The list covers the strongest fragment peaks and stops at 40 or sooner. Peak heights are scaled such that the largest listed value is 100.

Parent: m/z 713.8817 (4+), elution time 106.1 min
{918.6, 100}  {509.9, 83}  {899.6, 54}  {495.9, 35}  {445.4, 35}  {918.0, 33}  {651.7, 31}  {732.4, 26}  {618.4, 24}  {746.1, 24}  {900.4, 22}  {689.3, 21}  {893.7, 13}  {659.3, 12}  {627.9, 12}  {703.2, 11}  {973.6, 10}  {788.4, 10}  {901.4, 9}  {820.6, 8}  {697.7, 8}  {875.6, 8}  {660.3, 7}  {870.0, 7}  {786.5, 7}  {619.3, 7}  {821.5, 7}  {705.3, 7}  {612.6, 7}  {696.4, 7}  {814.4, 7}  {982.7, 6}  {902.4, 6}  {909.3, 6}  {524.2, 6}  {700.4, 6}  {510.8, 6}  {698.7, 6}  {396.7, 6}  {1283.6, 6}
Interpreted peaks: 659.3 y5, 788.4 y6, 1283.6 y11, 918.0 y14^2+, 982.7 y15^2+, 746.1 y17^3+, 618.4 b3, 445.4 b5^2+, 509.9 b6^2+, 627.9 b12^3+, 651.7 b13^3+, 689.3 b14^3+, 732.4 b15^3+, 893.7 b19^3+, 973.6 y15-18^2+, 875.6 b11-18^2+, 619.3 b3 13C
Rank 1: [+229.1629]-C[+57.0215]LDRDEPPK[+229.1629]PTLALEYTYGR (confidence 0.99)
PTMs: a TMT 6/10/11-plex tag on the N-terminus, carbamidomethylation on C1 and a TMT 6/10/11-plex tag on K9
Formula: C121[13C]8H204N30[15N]2O38S
Monoisotopic mass: 2851.4944 Da
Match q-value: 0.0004
Protein: Cytoplasmic dynein 2 light intermediate chain 1 (DYNC2LI1, Q8TCX1)
Organism: Homo sapiens
Precursor neutral mass: 2851.498 Da
Order not fixed by the main ion series: C1-D3, R4-D5, P7-K9, P10-L12, Y16-G19

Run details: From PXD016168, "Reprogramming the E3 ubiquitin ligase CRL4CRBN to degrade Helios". Sample: Homo sapiens. Sample details: run type: fraction series; strain: Jurkat; material: cells; health: T-cell acute lymphoblastic leukemia cell line; time: 4 hours; tmt channels: vehicle (DMSO) x3, ALV1 1 µM, ALV2 1 µM; fraction: 1. The proteins had been digested by trypsin. Fragmentation by CID; spectra measured on Orbitrap Fusion Lumos. The fragment scans are low resolution (about ±0.5 m/z).